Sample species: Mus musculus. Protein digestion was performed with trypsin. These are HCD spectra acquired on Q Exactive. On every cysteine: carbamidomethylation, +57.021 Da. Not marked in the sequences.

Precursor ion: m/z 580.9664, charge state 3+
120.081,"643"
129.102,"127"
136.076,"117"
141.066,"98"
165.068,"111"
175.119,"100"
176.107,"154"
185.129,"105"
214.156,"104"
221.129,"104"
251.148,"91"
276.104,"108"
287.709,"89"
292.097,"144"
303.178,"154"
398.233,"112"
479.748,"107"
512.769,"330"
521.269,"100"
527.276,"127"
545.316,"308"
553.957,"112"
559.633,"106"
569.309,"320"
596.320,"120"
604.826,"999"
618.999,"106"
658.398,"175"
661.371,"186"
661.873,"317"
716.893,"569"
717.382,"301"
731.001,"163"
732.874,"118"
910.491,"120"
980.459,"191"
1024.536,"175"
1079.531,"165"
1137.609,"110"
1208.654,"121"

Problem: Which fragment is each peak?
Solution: 175.119 is y1 | 185.129 is int(IA) | 251.148 is int(HL) | 276.104 is int(M[Oxidation]Q) | 292.097 is b3 | 303.178 is y2 | 398.233 is y5++ | 512.769 is y7++ | 545.316 is y3 | 559.633 is p-CH4SO+++ | 569.309 is y8++ | 596.320 is y9-NH3++ | 604.826 is y9++ | 658.398 is y4 | 661.371 is y10++ | 716.893 is y11-NH3++ | 910.491 is y6 | 1024.536 is y7 | 1137.609 is y8 | 1208.654 is y9

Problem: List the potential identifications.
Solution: SGM[Oxidation]QIALNDHLK[GG]QR (confident)

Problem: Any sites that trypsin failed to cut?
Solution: The peptide contains none.

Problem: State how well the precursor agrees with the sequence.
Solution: The expected m/z is 580.9652, making the error +2.1 ppm.